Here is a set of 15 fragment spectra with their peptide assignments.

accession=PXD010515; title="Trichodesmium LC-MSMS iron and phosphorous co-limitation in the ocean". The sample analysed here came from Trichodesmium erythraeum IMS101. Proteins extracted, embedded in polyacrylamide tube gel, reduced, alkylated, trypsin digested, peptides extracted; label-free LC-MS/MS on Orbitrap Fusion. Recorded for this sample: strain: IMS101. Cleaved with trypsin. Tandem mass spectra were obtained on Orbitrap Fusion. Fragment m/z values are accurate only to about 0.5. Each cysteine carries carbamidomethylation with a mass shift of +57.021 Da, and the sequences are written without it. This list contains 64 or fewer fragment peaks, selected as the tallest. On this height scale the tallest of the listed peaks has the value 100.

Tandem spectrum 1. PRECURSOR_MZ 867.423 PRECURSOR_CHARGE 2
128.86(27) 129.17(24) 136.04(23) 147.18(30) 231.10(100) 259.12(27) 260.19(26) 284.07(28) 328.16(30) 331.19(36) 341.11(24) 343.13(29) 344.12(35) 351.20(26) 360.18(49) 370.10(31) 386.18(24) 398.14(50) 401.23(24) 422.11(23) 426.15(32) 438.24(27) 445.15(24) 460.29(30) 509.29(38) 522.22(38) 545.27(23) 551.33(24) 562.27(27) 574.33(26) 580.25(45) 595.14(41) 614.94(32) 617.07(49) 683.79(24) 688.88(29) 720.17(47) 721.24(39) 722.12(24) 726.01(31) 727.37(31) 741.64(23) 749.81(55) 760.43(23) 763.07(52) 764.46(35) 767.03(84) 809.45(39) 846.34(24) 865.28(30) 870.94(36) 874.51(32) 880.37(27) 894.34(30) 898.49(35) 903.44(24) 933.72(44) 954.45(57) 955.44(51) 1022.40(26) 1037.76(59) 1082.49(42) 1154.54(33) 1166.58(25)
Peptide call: TEEEYKNLFAASGFK (near certain)
Modifications: none
Formula: C79H116N18O26
Monoisotopic mass: 1732.8308 Da
Protein: Hydroxyneurosporene-O-methyltransferase (Tery_2966, Q110F0)
Organism: Trichodesmium erythraeum
Fragment ions: 129.17 = y1-H2O | 136.04 = imm(Y) | 147.18 = y1 | 231.10 = b2 | 343.13 = b3-NH3 | 351.20 = y3 | 360.18 = b3 | 438.24 = y4 | 509.29 = y5 | 562.27 = y6-H2O | 580.25 = y6 | 727.37 = y7 | 894.34 = b7 | 954.45 = y9 | 1082.49 = y10 | 1154.54 = b9

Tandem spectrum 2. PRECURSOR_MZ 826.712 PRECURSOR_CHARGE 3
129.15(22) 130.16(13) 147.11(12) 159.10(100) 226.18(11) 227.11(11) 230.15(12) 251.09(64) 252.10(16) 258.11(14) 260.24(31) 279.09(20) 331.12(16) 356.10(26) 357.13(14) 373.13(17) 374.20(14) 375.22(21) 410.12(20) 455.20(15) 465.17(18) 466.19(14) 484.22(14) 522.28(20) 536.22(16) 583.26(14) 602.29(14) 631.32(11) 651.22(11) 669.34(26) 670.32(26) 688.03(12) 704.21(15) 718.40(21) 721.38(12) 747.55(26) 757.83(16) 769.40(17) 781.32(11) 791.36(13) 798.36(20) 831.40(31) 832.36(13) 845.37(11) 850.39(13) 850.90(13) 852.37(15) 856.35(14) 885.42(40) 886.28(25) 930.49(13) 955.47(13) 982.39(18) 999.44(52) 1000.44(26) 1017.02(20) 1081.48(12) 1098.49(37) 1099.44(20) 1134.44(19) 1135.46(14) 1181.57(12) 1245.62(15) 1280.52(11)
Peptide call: DYWADKPEEVM(ox)VNSEFFDLK (near certain)
Modifications: oxidation on M11
Formula: C113H160N24O37S
Monoisotopic mass: 2477.1097 Da
Protein: VWFA domain-containing protein (Tery_3508, Q10YS6)
Organism: Trichodesmium erythraeum
Fragment ions: 147.11 = y1 | 159.10 = imm(W) | 251.09 = a2 | 260.24 = y2 | 279.09 = b2 | 375.22 = y3 | 465.17 = b3 | 522.28 = y4 | 536.22 = b4 | 651.22 = b5 | 669.34 = y5 | 781.32 = y6-NH3 | 798.36 = y6 | 850.39 = y14²⁺ | 885.42 = y7 | 886.28 = y7+i | 982.39 = y8-NH3 | 999.44 = y8 | 1000.44 = y8+i | 1081.48 = y9-NH3 | 1098.49 = y9 | 1099.44 = y9+i | 1134.44 = b9 | 1135.46 = b9+i | 1245.62 = y10

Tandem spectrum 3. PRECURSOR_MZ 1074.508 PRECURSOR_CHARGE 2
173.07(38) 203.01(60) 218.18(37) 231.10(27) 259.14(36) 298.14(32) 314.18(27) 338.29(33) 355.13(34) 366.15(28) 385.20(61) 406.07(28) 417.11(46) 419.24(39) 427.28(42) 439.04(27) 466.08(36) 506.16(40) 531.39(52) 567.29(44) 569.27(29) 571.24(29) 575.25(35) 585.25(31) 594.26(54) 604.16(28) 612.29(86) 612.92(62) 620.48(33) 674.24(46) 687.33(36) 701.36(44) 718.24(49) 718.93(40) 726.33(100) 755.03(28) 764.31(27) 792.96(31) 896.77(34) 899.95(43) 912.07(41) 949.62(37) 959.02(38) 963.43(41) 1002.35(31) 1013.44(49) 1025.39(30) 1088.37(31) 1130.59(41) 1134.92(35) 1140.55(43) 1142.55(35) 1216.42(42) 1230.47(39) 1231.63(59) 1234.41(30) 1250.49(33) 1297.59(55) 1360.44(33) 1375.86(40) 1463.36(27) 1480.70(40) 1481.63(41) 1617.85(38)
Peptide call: DGETEADSLTYQILEQHAK (very likely)
Modifications: none
Formula: C91H142N24O36
Monoisotopic mass: 2147.0019 Da
Protein: AMP-dependent synthetase and ligase (Tery_2109, Q113H9)
Organism: Trichodesmium erythraeum
Fragment ions: 173.07 = b2 | 218.18 = y2 | 355.13 = y3 | 385.20 = b4-H2O | 585.25 = b6-H2O | 612.29 = y5 | 718.24 = b7 | 764.31 = y13-H2O²⁺ | 1230.47 = y10

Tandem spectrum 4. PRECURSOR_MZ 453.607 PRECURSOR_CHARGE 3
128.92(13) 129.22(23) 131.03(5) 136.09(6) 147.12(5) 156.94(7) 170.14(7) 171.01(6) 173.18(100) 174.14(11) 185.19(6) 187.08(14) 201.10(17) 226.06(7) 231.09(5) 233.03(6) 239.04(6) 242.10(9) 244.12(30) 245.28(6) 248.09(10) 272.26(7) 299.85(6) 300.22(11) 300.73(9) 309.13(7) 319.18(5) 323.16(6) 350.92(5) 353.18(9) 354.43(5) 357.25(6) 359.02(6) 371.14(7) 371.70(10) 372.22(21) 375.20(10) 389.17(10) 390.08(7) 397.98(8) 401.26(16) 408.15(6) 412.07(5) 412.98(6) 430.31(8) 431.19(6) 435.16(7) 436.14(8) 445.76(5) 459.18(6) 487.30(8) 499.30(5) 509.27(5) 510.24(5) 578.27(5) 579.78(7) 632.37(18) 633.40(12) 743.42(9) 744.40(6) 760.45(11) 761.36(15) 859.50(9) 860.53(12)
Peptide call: SIEGLVQFLKPK (near certain)
Modifications: none
Formula: C64H107N15O17
Monoisotopic mass: 1357.7969 Da
Protein: TIGR00266 family protein (Tery_0505, Q118W4)
Organism: Trichodesmium erythraeum
Fragment ions: 147.12 = y1 | 173.18 = a2 | 201.10 = b2 | 244.12 = y2 | 300.22 = b6²⁺ | 372.22 = y3 | 430.31 = y7²⁺ | 487.30 = y8²⁺ | 579.78 = y10²⁺ | 632.37 = y5 | 743.42 = y6-NH3 | 744.40 = y6-NH3+i | 760.45 = y6 | 859.50 = y7

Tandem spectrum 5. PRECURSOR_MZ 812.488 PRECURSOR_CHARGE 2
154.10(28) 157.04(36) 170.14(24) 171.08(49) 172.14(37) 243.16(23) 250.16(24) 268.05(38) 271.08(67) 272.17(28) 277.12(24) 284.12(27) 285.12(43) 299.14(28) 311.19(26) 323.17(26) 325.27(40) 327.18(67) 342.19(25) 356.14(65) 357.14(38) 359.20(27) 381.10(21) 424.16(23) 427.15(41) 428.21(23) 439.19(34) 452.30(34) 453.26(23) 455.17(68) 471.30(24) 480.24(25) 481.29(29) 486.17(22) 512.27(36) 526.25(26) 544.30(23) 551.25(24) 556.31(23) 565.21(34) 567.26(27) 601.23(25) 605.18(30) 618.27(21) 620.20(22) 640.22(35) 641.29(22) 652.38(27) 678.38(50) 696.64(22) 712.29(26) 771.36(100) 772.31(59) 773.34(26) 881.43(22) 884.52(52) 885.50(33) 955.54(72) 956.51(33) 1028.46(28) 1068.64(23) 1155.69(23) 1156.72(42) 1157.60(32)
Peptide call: VGNPTSLALGILEVLK (near certain)
Modifications: none
Formula: C74H130N18O22
Monoisotopic mass: 1622.9607 Da
Protein: Glycosyl transferase, group 1 (Tery_4043, Q10XG7)
Organism: Trichodesmium erythraeum
Fragment ions: 157.04 = b2 | 243.16 = a3 or y2-NH3 | 271.08 = b3 | 342.19 = y3-NH3 | 359.20 = y3 | 471.30 = y4-NH3 | 556.31 = b6 | 601.23 = y5 | 652.38 = b7-NH3 | 771.36 = y7 | 772.31 = y7+i | 884.52 = y8 | 885.50 = y8+i | 955.54 = y9 | 956.51 = y9+i | 1068.64 = y10 | 1155.69 = y11

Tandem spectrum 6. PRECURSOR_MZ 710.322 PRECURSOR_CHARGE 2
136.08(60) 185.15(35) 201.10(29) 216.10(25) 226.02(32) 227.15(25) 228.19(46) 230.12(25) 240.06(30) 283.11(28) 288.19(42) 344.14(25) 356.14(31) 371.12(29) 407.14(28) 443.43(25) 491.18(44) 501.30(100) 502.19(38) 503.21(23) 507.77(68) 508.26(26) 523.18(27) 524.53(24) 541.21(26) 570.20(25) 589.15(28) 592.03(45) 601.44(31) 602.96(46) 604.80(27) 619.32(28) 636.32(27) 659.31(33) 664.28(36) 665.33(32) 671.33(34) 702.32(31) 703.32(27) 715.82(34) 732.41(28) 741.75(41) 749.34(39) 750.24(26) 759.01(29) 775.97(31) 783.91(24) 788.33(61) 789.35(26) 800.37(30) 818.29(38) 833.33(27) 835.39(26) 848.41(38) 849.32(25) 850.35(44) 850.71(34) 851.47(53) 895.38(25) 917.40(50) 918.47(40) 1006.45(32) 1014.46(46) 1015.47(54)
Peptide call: MSSTYWYPGTAR (very likely)
Modifications: none
Formula: C64H90N16O19S
Monoisotopic mass: 1418.6289 Da
Protein: Carotenoid oxygenase (Tery_3794, Q10Y34)
Organism: Trichodesmium erythraeum
Fragment ions: 136.08 = imm(Y) | 201.10 = b2-H2O | 228.19 = y2-H2O | 407.14 = b4 | 501.30 = y5 | 502.19 = y5+i | 570.20 = b5 | 601.44 = y10²⁺ | 664.28 = y6 | 833.33 = y7-NH3 | 850.35 = y7

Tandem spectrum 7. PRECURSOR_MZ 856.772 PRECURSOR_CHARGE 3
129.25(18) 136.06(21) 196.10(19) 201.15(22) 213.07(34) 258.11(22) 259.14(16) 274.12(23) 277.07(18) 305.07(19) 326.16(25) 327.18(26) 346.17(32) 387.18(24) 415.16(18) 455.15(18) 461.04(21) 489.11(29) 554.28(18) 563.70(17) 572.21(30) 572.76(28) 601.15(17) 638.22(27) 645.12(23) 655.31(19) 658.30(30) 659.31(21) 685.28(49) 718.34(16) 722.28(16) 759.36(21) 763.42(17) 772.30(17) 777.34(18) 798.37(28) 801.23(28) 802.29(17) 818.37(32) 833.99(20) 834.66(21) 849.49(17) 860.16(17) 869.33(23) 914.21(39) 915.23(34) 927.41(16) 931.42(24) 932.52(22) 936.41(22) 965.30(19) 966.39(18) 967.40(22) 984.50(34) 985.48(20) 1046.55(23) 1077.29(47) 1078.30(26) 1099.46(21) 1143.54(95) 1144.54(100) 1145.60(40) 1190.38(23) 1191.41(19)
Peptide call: LSQPQTPSSLSADIPDITEEIAQK (very likely)
Modifications: none
Formula: C110H182N28O42
Monoisotopic mass: 2567.2966 Da
Protein: Nitroreductase domain-containing protein (Tery_2359, Q112J5)
Organism: Trichodesmium erythraeum
Fragment ions: 201.15 = b2 | 258.11 = y2-NH3 | 346.17 = y3 | 554.28 = b5 | 572.21 = y10²⁺ | 655.31 = b6 | 722.28 = y13²⁺ | 818.37 = y7 | 931.42 = y8 | 1046.55 = y9 | 1143.54 = y10

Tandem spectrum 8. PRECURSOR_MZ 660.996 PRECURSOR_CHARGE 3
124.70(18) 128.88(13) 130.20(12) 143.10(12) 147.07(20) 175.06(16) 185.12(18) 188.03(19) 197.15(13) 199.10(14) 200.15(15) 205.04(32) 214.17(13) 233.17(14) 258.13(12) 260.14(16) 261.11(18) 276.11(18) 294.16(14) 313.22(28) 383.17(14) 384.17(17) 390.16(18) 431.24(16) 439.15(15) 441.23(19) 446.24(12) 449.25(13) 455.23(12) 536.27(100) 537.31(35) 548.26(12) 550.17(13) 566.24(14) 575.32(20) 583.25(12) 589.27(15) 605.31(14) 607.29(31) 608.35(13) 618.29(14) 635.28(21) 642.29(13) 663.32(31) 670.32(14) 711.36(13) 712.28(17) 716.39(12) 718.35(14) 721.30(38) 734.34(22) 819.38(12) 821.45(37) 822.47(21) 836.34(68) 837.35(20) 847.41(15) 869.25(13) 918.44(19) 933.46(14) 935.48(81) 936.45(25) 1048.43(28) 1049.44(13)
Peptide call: GM(ox)FPTIAAQIVDNAPYEK (near certain)
Modifications: oxidation on M2
Formula: C89H137N21O28S
Monoisotopic mass: 1979.9663 Da
Protein: Photosystem II extrinsic protein U (psbU, Q10VH7)
Organism: Trichodesmium erythraeum
Fragment ions: 147.07 = y1 | 205.04 = b2 | 258.13 = y2-H2O | 276.11 = y2 | 439.15 = y3 | 449.25 = b4 | 536.27 = y4 | 537.31 = y4+i | 550.17 = b5 | 589.27 = y5-H2O or y10²⁺ | 607.29 = y5 | 608.35 = y5+i | 635.28 = a6 | 663.32 = b6 | 716.39 = y13²⁺ or b7-H2O | 721.30 = y6 | 734.34 = b7 | 819.38 = y7-NH3 | 836.34 = y7 | 837.35 = y7+i | 933.46 = b9 | 935.48 = y8 | 936.45 = y8+i | 1048.43 = y9 | 1049.44 = y9+i

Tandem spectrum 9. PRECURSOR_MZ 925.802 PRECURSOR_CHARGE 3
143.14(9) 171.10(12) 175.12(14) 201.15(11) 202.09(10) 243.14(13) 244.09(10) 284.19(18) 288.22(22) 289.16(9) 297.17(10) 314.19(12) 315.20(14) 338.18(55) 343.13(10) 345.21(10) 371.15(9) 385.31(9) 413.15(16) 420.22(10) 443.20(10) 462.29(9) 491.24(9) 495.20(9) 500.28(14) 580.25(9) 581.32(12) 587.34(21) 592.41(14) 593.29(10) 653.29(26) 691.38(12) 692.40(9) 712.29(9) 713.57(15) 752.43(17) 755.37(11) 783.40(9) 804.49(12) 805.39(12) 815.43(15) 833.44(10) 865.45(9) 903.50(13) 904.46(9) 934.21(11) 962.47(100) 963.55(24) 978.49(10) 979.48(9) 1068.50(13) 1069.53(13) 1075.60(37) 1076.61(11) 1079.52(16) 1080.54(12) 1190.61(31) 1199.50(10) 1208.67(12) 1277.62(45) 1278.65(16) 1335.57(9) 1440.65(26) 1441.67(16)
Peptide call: SNIQSGVNEAAIANAQQTYLDLADLR (very likely)
Modifications: none
Formula: C117H191N35O43
Monoisotopic mass: 2774.3835 Da
Protein: Uncharacterized protein (Tery_4248, Q10WX6)
Organism: Trichodesmium erythraeum
Fragment ions: 175.12 = y1 | 288.22 = y2 | 297.17 = b3-H2O | 315.20 = b3 | 443.20 = b4 | 587.34 = y5 | 783.40 = b8-NH3 | 815.43 = y7 | 978.49 = y8 | 1079.52 = y9 | 1080.54 = y9+i | 1190.61 = y10-NH3 | 1440.65 = b15 | 1441.67 = b15+i

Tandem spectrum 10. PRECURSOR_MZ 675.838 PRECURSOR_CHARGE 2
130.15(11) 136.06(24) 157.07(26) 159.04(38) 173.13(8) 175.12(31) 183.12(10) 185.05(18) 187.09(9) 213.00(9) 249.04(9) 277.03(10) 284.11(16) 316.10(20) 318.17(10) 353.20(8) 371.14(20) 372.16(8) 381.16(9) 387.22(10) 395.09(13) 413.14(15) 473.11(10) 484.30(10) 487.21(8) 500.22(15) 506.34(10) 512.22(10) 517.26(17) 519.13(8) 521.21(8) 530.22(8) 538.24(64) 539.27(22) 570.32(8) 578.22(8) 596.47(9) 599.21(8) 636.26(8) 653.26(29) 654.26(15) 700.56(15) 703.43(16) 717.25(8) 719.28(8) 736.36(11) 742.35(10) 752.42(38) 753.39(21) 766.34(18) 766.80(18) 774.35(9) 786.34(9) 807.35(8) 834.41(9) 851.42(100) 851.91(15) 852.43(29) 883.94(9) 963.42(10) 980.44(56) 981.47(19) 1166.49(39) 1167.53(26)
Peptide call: SPWEVVDSLYR (near certain)
Modifications: none
Formula: C62H91N15O19
Monoisotopic mass: 1349.6616 Da
Protein: Glycosyl transferase, group 1 (Tery_1360, Q116A2)
Organism: Trichodesmium erythraeum
Fragment ions: 136.06 = imm(Y) | 157.07 = a2 or y1-H2O | 159.04 = imm(W) | 175.12 = y1 | 185.05 = b2 | 353.20 = b3-H2O | 371.14 = b3 | 500.22 = b4 | 521.21 = y4-NH3 | 538.24 = y4 | 539.27 = y4+i | 599.21 = b5 | 636.26 = y5-NH3 | 653.26 = y5 | 654.26 = y5+i | 752.42 = y6 | 753.39 = y6+i | 834.41 = y7-NH3 | 851.42 = y7 | 963.42 = y8-NH3 | 980.44 = y8 | 981.47 = y8+i | 1166.49 = y9 | 1167.53 = y9+i

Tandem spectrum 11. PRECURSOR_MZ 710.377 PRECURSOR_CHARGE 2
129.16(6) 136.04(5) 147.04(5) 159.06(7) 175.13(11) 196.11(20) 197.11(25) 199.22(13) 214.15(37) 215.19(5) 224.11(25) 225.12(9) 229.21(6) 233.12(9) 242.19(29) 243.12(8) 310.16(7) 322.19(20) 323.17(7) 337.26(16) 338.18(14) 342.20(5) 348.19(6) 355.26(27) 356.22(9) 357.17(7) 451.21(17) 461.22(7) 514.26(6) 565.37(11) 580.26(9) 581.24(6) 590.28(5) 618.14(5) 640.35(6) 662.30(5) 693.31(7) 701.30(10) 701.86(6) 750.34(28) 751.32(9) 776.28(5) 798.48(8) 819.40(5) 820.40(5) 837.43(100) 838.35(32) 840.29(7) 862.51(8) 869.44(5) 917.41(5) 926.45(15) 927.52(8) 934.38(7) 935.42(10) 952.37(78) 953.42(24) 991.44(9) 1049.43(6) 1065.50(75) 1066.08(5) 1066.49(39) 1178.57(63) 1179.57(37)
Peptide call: QLIIDSGIEEFR (near certain)
Modifications: none
Formula: C63H102N16O21
Monoisotopic mass: 1418.7405 Da
Protein: Dynamin N-terminal domain-containing protein (Tery_4018, Q10XI8)
Organism: Trichodesmium erythraeum
Fragment ions: 175.13 = y1 | 214.15 = a2 | 224.11 = b2-H2O | 242.19 = b2 | 322.19 = y2 | 337.26 = b3-H2O | 355.26 = b3 | 356.22 = b3+i | 451.21 = y3 | 565.37 = b5-H2O | 580.26 = y4 | 693.31 = y5 | 701.30 = p-H2O²⁺ | 750.34 = y6 | 751.32 = y6+i | 819.40 = y7-H2O | 820.40 = y7-NH3 | 837.43 = y7 | 838.35 = y7+i | 934.38 = y8-H2O | 935.42 = y8-NH3 | 952.37 = y8 | 953.42 = y8+i | 1065.50 = y9 | 1178.57 = y10 | 1179.57 = y10+i

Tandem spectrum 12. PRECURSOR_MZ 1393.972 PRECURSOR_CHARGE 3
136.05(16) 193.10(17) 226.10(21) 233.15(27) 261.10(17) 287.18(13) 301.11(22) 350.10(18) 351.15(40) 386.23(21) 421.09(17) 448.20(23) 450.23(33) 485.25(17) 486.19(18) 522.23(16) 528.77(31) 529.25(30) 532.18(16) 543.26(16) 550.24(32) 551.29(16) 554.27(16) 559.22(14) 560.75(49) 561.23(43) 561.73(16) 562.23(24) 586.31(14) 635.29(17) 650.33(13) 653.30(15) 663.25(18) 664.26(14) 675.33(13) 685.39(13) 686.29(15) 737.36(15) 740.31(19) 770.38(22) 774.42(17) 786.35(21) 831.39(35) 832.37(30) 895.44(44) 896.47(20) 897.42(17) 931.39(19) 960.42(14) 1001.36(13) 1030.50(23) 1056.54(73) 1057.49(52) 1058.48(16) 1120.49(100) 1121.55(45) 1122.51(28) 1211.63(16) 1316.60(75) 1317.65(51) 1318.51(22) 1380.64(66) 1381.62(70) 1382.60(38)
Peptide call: GYEAEINSYTDSYEYLQNFGENIVPYPQGTSTVVGM(ox)K (very likely)
Modifications: oxidation on M36
Formula: C186H271N43O65S
Monoisotopic mass: 4178.8943 Da
Protein: Phycobilisome linker polypeptide (Tery_4105, Q10XB1)
Organism: Trichodesmium erythraeum
Fragment ions: 136.05 = imm(Y) | 193.10 = a2 | 350.10 = b3 | 351.15 = y3 | 421.09 = b4 | 448.20 = y9²⁺ | 450.23 = y4 | 522.23 = a5 | 532.18 = b5-H2O or y5-NH3 | 550.24 = b5 | 560.75 = y11²⁺ | 635.29 = a6 | 650.33 = y6 | 663.25 = b6 | 737.36 = y7 | 740.31 = y14²⁺ | 895.44 = y9 | 896.47 = y9+i | 1120.49 = y11 | 1121.55 = y11+i | 1380.64 = y13 | 1381.62 = y13+i

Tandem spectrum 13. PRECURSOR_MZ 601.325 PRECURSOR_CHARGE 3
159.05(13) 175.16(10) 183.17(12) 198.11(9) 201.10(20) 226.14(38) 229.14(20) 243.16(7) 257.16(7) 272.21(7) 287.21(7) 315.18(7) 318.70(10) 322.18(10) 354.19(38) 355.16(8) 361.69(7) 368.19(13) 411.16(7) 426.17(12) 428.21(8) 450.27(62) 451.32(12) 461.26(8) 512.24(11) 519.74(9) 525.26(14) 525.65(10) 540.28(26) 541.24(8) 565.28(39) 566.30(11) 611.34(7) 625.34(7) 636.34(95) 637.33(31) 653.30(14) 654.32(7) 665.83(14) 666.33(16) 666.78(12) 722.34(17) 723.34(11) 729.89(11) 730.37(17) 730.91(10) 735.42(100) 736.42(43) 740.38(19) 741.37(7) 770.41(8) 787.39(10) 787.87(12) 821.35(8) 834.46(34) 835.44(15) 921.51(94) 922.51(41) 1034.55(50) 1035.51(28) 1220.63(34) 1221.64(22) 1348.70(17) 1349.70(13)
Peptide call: IDPQQWLSVVADKFR (near certain)
Modifications: none
Formula: C83H128N22O23
Monoisotopic mass: 1800.9523 Da
Protein: Pathogenesis related protein-like (Tery_2575, Q111Q2)
Organism: Trichodesmium erythraeum
Fragment ions: 159.05 = imm(W) | 175.16 = y1 | 201.10 = a2 | 226.14 = y3²⁺ | 229.14 = b2 | 318.70 = y5²⁺ | 322.18 = y2 | 368.19 = y6²⁺ | 426.17 = a4 | 450.27 = y3 | 451.32 = y3+i | 461.26 = y8²⁺ | 525.26 = b9-H2O²⁺ or y13³⁺ | 565.28 = y4 | 566.30 = y4+i | 636.34 = y5 | 637.33 = y5+i | 665.83 = y11-H2O²⁺ | 729.89 = y12-H2O²⁺ | 735.42 = y6 | 736.42 = y6+i | 740.38 = a6 | 787.87 = y13²⁺ | 834.46 = y7 | 835.44 = y7+i | 921.51 = y8 | 922.51 = y8+i | 1034.55 = y9 | 1035.51 = y9+i | 1220.63 = y10 | 1221.64 = y10+i | 1348.70 = y11 | 1349.70 = y11+i

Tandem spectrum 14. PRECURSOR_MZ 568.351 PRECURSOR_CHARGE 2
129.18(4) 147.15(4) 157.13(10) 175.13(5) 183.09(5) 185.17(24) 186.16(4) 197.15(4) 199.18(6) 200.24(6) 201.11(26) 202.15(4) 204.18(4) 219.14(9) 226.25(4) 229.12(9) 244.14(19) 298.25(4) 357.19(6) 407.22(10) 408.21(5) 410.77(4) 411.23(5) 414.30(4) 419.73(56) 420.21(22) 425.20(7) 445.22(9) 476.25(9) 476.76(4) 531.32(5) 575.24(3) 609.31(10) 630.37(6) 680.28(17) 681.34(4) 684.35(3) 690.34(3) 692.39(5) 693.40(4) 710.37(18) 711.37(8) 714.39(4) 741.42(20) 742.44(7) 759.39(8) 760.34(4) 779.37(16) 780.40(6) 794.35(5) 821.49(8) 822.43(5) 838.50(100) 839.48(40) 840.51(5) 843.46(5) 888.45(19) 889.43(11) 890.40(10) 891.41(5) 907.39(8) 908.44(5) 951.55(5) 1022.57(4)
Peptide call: LALPGNRPIGK (near certain)
Modifications: none
Formula: C51H90N16O13
Monoisotopic mass: 1134.6873 Da
Protein: Uncharacterized protein (Tery_2613, Q111L6)
Organism: Trichodesmium erythraeum
Fragment ions: 129.18 = y1-H2O | 147.15 = y1 | 157.13 = a2 | 185.17 = b2 | 204.18 = y2 | 298.25 = b3 | 414.30 = y4 | 419.73 = y8²⁺ | 476.25 = y9²⁺ | 684.35 = y6 | 741.42 = y7 | 742.44 = y7+i | 821.49 = y8-NH3 | 822.43 = y8-NH3+i | 838.50 = y8 | 839.48 = y8+i | 951.55 = y9 | 1022.57 = y10

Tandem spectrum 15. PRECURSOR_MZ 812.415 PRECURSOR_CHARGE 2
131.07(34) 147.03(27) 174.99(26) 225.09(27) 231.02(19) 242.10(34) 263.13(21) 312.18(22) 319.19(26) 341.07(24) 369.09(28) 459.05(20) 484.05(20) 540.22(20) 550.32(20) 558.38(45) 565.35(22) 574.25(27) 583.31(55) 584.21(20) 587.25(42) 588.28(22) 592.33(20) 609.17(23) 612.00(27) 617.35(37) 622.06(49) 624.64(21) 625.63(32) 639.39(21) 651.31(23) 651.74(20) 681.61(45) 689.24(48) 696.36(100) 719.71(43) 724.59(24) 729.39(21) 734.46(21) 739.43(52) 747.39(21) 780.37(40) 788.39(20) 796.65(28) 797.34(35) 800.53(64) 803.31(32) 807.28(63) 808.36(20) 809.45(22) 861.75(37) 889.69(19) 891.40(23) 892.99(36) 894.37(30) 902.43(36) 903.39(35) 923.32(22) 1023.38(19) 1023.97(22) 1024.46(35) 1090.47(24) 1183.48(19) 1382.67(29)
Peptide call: IQSLDNQELYTTAK (very likely)
Modifications: none
Formula: C70H114N18O26
Monoisotopic mass: 1622.8152 Da
Protein: 4-hydroxybenzoyl-CoA thioesterase (Tery_4502, Q10W86)
Organism: Trichodesmium erythraeum
Fragment ions: 147.03 = y1 | 225.09 = b2-NH3 | 242.10 = b2 | 312.18 = b3-NH3 | 319.19 = y3 | 540.22 = b5-NH3 | 565.35 = y5-H2O | 583.31 = y5 | 584.21 = y5+i | 696.36 = y6 | 803.31 = p-H2O²⁺ | 1023.38 = b9-H2O | 1382.67 = y12